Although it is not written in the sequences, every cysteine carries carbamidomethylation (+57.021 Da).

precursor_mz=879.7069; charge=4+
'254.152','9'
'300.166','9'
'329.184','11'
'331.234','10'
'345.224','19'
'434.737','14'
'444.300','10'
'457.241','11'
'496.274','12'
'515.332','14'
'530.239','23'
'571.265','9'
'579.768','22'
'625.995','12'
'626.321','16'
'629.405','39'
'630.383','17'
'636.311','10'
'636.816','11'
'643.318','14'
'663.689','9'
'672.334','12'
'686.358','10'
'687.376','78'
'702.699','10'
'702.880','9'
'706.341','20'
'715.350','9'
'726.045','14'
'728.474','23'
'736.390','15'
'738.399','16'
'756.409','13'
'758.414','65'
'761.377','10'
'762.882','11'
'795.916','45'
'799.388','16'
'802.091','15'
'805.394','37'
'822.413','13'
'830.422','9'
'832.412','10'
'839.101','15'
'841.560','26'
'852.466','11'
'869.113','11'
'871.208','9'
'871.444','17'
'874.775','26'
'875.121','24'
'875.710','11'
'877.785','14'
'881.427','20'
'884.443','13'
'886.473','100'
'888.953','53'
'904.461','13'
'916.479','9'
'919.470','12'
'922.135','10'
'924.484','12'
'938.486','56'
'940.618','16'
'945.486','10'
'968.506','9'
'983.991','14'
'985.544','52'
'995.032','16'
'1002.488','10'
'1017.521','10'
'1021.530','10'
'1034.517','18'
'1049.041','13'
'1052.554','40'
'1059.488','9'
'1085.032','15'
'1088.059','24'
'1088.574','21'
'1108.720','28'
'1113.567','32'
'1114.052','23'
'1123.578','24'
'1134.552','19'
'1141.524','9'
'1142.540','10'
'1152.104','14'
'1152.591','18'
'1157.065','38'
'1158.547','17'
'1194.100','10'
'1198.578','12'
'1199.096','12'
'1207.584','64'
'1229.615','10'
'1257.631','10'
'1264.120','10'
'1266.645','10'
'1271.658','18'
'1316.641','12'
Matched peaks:
- y3, 331.234
- b10++, 530.239
- b11-NH3++, 571.265
- b11++, 579.768
- y7, 629.405
- b12++, 636.311
- b12++ isotope, 636.816
- b14-H2O++, 706.341
- b14++, 715.350
- y8, 728.474
- b15-H2O++, 762.882
- b16++, 822.413
- y9, 841.560
- y10, 940.618
- b10, 1059.488
- y12, 1108.720
- b11-NH3, 1141.524
- b11, 1158.547
Peptide matches:
* QSYQMGHGAVVIASITSCTNTSNPAVLVGAGILAK	probable
Mods: only the fixed ones
Elemental formula: C151H251N43O49S2
Calculated monoisotopic mass: 3514.7912 Da
Error: +2.1 ppm
Explained intensity: 16%
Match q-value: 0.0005
Source protein: Aconitate hydratase (BHS09_06725, A0AAE6KQZ1)
Protein positions: 435-469
Species: Myxococcus xanthus
Probable co-eluting peptide: GVTLLHVDREVANADWVLDAAGTQVQAGDAVVAR/4 at m/z 879.96, with y3 345.224, y5 515.332, y7 687.376, y8 758.414, y9 886.473, y10 985.544

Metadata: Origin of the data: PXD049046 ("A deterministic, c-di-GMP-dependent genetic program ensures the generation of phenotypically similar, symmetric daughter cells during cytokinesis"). The sample material stems from Myxococcus xanthus. Experimental condition: material: cells; treatment: biotin 100 µM and cephalexin 35 µg/ml; time: 4 h; medium: 1% CTT liquid medium; extract: streptavidin enrichment of biotinylated proteins, on-bead tryptic digest. Proteins were proteolysed with trypsin. Measured on Orbitrap Exploris 480 (HCD).